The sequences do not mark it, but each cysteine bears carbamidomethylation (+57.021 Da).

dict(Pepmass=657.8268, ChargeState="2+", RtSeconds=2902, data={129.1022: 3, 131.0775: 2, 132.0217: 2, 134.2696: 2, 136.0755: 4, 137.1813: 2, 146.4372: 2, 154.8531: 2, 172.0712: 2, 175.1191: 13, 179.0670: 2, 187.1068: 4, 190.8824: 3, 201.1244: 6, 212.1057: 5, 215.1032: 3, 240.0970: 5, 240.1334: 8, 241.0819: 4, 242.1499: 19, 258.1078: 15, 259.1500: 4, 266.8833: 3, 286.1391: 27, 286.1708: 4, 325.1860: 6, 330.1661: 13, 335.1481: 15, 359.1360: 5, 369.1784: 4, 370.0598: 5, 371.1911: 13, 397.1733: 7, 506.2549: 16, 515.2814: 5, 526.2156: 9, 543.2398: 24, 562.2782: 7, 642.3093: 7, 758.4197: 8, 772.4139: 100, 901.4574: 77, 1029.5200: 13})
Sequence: GDIQELPNICR (confidence 99%)
PTMs: only the fixed ones
Chemical formula: C54H91N17O19S
Mass error: -0.6 ppm
Share of listed intensity explained: 81%
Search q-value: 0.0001
From protein: Multidrug resistance-associated protein 1 (PF3D7_0112200, Q9U0N4)
Residues: 45-55
Protein's organism: Plasmodium falciparum
Observed mass: 1313.639 Da
Stretches of unproven order: G1-I3, N8-I9
Explained peaks: 175.1191: y1 | 335.1481: y2 | 562.2782: y4 | 330.1661: y5^2 | 772.4139: y6 | 901.4574: y7 | 1029.5200: y8 | 286.1391: b3 | 543.2398: b5 | 642.3093: y5-17 | 506.2549: y8-18^2 | 397.1733: b4-17 | 526.2156: b5-17 | 240.0970: int QE-18 | 242.1499: int IQ | 258.1078: int QE | 325.1860: int LPN | 371.1911: int IQE

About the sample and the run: The material is from Plasmodium falciparum 3D7. Recorded for this sample: strain: 3D7; material: schizont-stage parasites (saponin-lysed infected erythrocytes); treatment: vehicle (DMSO); time: 11 hours labelling, 34 to 45 hours post-invasion; medium: RPMI 1640 with Albumax II; extract: YnMyr-labelled proteins, neutravidin enriched. Proteolytic enzyme: trypsin. The measurements were made on Q Exactive.